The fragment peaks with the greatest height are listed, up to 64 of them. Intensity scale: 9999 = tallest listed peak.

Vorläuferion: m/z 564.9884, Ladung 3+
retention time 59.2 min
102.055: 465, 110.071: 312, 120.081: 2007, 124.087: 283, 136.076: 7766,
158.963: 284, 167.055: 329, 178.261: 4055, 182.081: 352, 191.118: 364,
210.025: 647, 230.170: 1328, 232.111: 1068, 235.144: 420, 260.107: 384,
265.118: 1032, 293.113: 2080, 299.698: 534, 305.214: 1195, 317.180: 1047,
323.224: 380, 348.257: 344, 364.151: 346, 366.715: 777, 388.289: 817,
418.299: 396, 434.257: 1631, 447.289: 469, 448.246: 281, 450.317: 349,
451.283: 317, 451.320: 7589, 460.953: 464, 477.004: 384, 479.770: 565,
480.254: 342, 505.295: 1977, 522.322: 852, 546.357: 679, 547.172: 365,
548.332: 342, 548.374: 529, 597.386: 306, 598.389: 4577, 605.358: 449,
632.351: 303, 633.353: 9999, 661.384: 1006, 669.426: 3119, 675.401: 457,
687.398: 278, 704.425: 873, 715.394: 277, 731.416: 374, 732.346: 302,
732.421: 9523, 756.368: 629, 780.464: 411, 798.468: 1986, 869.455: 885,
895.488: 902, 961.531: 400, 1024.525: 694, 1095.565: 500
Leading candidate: [TMTpro]-EAQVYEAFK[TMTpro]
Confidence: 99%
Alternatives: none found
Formula: C66[13C]14H123N13[15N]4O22
Monoisotopic mass: 1691.9380 Da
Cleavages seen: 8 of 8
Protein match: Succinate--CoA ligase [GDP-forming] subunit beta, mitochondrial (Suclg2, Q9Z2I8)
Species: Mus musculus
Observed mass: 1691.943 Da
Peak identities: 102.055 (Imm-E), 120.081 (Imm-F), 136.076 (Imm-Y), 265.118 (YE-CO internal), 293.113 (YE internal), 299.698 (y2^2), 305.214 (tag ion), 364.151 (YEA internal), 434.257 (b1), 451.320 (y1), 505.295 (b2), 598.389 (y2), 605.358 (a3), 633.353 (b3), 669.426 (y3), 704.425 (a4), 715.394 (b4-NH3), 732.421 (b4), 780.464 (y4-H2O), 798.468 (y4), 895.488 (b5), 961.531 (y5), 1024.525 (b6), 1095.565 (b7)

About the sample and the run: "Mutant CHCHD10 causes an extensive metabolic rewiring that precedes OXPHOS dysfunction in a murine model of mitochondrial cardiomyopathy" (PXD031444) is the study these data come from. The sample under study is from Mus musculus. Sample details: material: heart. Protease used: trypsin. Spectra were recorded on Orbitrap Fusion Lumos using HCD fragmentation.